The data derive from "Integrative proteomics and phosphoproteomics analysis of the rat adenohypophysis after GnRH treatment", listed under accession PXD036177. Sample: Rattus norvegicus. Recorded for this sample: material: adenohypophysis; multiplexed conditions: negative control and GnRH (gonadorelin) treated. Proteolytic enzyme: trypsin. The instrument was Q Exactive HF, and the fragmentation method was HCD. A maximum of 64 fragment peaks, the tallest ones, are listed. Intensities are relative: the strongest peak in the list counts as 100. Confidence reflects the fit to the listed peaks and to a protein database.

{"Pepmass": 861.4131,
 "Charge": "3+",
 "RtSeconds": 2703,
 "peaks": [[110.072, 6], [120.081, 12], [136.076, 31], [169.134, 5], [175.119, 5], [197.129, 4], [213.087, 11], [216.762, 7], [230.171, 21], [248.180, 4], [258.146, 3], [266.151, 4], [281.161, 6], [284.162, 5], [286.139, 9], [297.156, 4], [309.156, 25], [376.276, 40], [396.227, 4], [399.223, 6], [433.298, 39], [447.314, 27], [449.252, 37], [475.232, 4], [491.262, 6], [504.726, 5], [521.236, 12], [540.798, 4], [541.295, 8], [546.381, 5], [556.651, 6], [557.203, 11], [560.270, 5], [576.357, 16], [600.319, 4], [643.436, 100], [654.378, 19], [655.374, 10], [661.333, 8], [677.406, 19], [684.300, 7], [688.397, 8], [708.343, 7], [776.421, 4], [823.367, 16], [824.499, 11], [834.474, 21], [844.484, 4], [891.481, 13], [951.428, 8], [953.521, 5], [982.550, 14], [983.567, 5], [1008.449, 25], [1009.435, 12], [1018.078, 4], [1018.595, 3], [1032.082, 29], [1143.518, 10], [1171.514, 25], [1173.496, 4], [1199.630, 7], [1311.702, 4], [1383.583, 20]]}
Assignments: 376.276 y(1) +K[TMT6plex], 433.298 y(2) +G, 546.381 y(3) +L, 643.436 y(4) +P, 891.481 y(6) +PC[Trioxidation], 1199.630 y(9) +PPN, 600.319 y(9)++, 708.343 b(4), 823.367 b(5) +D, 951.428 b(6) +Q, 1008.449 b(7) +G, 1171.514 b(8) +Y, 1383.583 b(10) +PD, 1143.518 a(8), 213.087 internal PD, 309.156 internal PPN, 521.236 internal PDPPN, 557.203 internal PPNPC[Trioxidation], 120.081 imm(F), 136.076 imm(Y), 230.171 cleaved tag
Candidate sequences: {"[TMT6plex]-DFSEDQGYPDPPNPC[Trioxidation]PLGK[TMT6plex]": "strong, 90%"}
Chemical formula: C107[13C]8H170N24[15N]2O39S
Calculated mass: 2581.2048 Da
Bonds covered: 11 of 18
Precursor neutral mass: 2581.217 Da
Stretches of unproven order: D1-E4, P9-D10, P11-N13, P14-C15